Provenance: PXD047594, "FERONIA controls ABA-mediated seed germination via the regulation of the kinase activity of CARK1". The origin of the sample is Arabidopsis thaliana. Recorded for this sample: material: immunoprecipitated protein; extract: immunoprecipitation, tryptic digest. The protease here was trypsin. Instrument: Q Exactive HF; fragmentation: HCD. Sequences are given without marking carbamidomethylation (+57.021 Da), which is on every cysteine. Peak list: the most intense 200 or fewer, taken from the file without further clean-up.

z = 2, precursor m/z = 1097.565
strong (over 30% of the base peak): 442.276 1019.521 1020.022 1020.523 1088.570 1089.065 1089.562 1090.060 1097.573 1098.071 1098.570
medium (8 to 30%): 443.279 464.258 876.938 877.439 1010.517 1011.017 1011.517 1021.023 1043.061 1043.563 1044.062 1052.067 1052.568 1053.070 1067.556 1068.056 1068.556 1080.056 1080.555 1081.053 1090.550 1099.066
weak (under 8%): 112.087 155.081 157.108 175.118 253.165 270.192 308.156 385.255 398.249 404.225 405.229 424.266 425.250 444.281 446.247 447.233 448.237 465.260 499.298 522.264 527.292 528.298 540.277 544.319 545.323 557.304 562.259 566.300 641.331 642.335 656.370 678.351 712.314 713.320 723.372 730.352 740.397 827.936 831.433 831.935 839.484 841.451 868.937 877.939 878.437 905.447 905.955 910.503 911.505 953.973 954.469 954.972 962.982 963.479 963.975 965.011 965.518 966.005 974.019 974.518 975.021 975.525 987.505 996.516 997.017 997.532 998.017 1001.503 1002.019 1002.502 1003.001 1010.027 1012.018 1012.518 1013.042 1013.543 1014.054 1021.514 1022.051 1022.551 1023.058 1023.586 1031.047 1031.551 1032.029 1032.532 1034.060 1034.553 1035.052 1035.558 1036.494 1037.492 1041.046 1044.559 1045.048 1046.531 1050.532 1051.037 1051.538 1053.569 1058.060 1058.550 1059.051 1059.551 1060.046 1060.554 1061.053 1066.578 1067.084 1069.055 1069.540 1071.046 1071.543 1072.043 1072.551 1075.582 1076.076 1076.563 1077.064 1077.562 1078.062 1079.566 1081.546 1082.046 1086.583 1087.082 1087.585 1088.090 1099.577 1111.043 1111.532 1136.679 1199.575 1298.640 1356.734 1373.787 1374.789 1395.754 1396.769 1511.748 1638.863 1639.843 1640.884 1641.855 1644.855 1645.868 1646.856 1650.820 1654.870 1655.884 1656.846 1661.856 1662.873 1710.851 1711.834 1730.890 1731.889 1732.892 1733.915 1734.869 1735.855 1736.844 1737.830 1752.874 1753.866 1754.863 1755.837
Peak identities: 175.118 y1; 385.255 y3; 442.276 y4; 678.351 y6; 962.982 y17++; 270.192 b2; 398.249 b3; 527.292 b4; 641.331 b5; 740.397 b6; 910.503 b8; 1023.586 b9; 1136.679 b10; 1752.874 b15; 876.938 b15++; 905.447 b16++; 953.973 b17++; 1010.517 b18++; 157.108 y1-H2O; 424.266 y4-H2O; 425.250 y4-NH3; 562.259 y5-NH3; 1650.820 y15-NH3; 954.469 y17-NH3++; 1032.029 y18-H2O++; 253.165 b2-NH3; 723.372 b6-NH3; 1734.869 b15-H2O; 1735.855 b15-NH3; 1001.503 b18-H2O++; 499.298 a4; 1088.570 prec-H2O++; 1089.065 prec-NH3++; 1097.573 prec++; 155.081 internal GP; 112.087 immonium R-NH3; 443.279 y4 13C; 444.281 y4 13C2; 528.298 b4 13C; 642.335 b5 13C; 877.439 b15++ 13C; 877.939 b15++ 13C2; 878.437 b15++ 13C3; 905.955 b16++ 13C; 911.505 b8 13C; 954.972 y17-NH3++ 13C; 963.479 y17++ 13C; 963.975 y17++ 13C2; 1011.017 b18++ 13C; 1011.517 b18++ 13C2; 1012.018 b18++ 13C3; 1032.532 y18-H2O++ 13C; 1089.562 prec-NH3++ 13C; 1090.060 prec-NH3++ 13C2; 1098.071 prec++ 13C; 1098.570 prec++ 13C2; 1099.066 prec++ 13C3; 1736.844 b15-NH3 13C; 1753.866 b15 13C; 1754.863 b15 13C2
Matches:
1. LRQENVVALLGYCVDGPLR, carrying a sodium ion in place of a proton (+21.982 Da) at an undetermined site	0.90